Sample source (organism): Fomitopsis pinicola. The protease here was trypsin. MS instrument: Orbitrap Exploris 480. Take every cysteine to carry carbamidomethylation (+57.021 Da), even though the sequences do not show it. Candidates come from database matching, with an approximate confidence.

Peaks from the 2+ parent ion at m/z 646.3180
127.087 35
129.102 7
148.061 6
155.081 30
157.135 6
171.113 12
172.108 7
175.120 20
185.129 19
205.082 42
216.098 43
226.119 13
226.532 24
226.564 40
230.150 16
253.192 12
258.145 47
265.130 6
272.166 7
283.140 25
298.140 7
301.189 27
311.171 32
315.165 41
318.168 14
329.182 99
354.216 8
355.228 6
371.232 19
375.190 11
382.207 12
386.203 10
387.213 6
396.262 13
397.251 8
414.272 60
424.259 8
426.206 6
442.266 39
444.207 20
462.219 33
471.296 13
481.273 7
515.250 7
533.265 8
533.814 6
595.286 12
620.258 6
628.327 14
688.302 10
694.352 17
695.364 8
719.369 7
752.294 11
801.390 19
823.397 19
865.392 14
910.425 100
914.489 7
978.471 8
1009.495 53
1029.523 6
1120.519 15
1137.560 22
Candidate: GPQVSEVQYER
Confidence in the match: 0.99
Modified residues: none | Theoretical neutral mass: 1290.6204 Da | Bonds covered: 7 of 10 | Specificity: one end was not made by the enzyme | Residues whose order the peaks leave open: G1-P2, Q8-E10
Explained peaks:
| m/z | ion |
|---|---|
| 910.43 | y7+ |
| 1009.50 | y8+ |
| 315.17 | internal QVS |
| 127.09 | a2+ |
| 155.08 | b2+ |
| 283.14 | b3+ |
| 1137.56 | y9+ |
| 175.12 | y1+ |
| 444.21 | internal QVSE |
| 823.40 | y6+ |
| 694.35 | y5+ |
| 1120.52 | y9-NH3+ |
| 382.21 | b4+ |
| 595.29 | y4+ |
| 354.22 | a4+ |
| 265.13 | b3-H2O+ |